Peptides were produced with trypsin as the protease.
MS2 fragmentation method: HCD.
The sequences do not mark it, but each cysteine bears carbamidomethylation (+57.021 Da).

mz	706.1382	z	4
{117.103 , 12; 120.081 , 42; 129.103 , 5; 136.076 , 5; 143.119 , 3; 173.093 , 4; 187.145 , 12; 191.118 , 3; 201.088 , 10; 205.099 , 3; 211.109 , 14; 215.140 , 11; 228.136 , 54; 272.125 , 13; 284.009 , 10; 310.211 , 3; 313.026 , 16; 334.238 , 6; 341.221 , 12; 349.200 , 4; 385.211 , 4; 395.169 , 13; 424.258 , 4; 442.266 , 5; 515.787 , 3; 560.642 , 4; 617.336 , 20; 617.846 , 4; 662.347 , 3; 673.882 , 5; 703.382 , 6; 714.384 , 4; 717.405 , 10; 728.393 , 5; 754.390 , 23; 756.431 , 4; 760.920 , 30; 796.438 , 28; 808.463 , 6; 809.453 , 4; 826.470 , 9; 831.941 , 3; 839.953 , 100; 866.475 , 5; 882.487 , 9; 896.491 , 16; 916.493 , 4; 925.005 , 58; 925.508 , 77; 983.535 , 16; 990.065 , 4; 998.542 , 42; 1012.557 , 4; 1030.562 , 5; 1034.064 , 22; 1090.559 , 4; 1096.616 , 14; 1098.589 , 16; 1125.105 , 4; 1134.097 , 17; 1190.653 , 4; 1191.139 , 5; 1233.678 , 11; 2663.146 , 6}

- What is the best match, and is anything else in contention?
  VQLTIAEAFGISASSLHLTKPTFFSR [99%]

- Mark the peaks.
  120.081 -> immonium F | 173.093 -> AE-CO internal | 187.145 -> LT-CO internal | 201.088 -> AE internal | 205.099 -> FG internal | 211.109 -> b2-NH3 | 215.140 -> LT internal | 228.136 -> b2 | 272.125 -> AEA internal | 341.221 -> b3 | 385.211 -> IAEA internal | 424.258 -> b4-H2O | 442.266 -> b4 | 617.336 -> y10^2 | 673.882 -> y11^2 | 717.405 -> y12^2 | 754.390 -> y6 | 760.920 -> y13^2 | 796.438 -> y14^2 | 808.463 -> b8-H2O | 809.453 -> b8-NH3 | 826.470 -> b8 | 839.953 -> y15^2 | 882.487 -> y7 | 896.491 -> y16^2 | 916.493 -> y17-NH3^2 | 925.005 -> y17^2 | 925.508 -> y17^2 iso1 | 983.535 -> y8 | 998.542 -> y18^2 | 1012.557 -> b10-H2O | 1030.562 -> b10 | 1034.064 -> y19^2 | 1096.616 -> y9 | 1098.589 -> y20^2 | 1125.105 -> b22-NH3^2 | 1134.097 -> y21^2 | 1190.653 -> y22^2 | 1233.678 -> y10